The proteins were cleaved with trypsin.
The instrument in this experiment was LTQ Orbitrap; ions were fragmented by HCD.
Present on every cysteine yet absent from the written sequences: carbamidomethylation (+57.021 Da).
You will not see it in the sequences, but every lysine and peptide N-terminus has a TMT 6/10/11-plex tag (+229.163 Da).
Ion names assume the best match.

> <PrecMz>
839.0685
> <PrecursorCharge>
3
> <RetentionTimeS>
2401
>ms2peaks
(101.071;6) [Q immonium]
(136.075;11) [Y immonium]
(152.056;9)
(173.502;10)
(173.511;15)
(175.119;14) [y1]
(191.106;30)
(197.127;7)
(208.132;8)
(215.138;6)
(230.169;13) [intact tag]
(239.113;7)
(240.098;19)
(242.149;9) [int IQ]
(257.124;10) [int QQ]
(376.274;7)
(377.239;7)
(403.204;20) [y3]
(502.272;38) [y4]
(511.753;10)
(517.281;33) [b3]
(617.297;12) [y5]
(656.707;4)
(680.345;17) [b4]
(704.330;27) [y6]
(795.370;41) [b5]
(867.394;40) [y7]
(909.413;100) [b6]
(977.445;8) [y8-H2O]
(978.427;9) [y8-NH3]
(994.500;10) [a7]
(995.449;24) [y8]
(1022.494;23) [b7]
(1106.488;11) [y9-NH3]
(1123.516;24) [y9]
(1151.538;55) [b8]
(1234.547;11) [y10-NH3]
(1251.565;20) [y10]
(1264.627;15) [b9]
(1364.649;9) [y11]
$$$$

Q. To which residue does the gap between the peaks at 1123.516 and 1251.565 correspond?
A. The gap equals 128.049 and corresponds to glutamine (Q), which has a residue mass of 128.059.

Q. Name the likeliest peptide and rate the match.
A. ATDYDNIEIQQQYSDVNNR - 0.99

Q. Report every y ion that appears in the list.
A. y1, y3, y4, y5, y6, y7, y8, y9, y10 and y11.

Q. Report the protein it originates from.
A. Spectrin beta chain, non-erythrocytic 1 (SPTBN1, Q01082), residues 6 to 24.

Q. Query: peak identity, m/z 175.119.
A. You are looking at y1 at m/z 175.119, which corresponds to the last residue (R), charge 1+.